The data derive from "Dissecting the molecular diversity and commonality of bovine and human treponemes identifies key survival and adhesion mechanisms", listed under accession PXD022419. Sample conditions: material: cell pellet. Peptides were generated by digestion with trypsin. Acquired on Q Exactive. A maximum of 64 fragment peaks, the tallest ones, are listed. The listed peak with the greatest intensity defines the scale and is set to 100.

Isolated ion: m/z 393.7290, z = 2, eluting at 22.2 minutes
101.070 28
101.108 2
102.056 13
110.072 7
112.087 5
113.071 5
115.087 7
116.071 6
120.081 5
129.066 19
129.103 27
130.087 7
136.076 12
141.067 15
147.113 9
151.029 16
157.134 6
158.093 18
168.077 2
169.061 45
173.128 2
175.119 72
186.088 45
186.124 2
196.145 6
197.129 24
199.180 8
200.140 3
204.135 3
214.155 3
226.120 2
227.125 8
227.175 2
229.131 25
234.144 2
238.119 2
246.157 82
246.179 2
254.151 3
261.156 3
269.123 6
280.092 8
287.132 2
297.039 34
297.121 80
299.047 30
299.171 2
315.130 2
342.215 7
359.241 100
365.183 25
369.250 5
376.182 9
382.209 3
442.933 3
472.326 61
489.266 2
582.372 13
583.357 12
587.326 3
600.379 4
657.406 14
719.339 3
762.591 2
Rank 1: EGQIIAR
Assignment confidence: high, 99%
Modified residues: none
Formula: C33H59N11O11
Monoisotopic mass: 785.4396 Da
Precursor error: +4.9 ppm
Bonds covered: 6 of 6
From protein: Nitrogen fixation protein (FUT82_15470, A0A0B7GZ60)
Stretches of unproven order: none
Fragment assignments: {"y1": 175.12, "y2": 246.16, "y3": 359.24, "y4": 472.33, "y5": 600.38, "y6": 657.41, "b3": 315.13, "y1-NH3": 158.09, "y2-NH3": 229.13, "y3-NH3": 342.22, "y5-NH3": 583.36, "b2-H2O": 169.06, "b3-H2O": 297.12, "a1": 102.06, "a3": 287.13, "internal GQ": 186.09, "internal II-CO": 199.18, "internal II": 227.18, "internal GQI": 299.17, "immonium Q": 101.07, "immonium R-NH3": 112.09}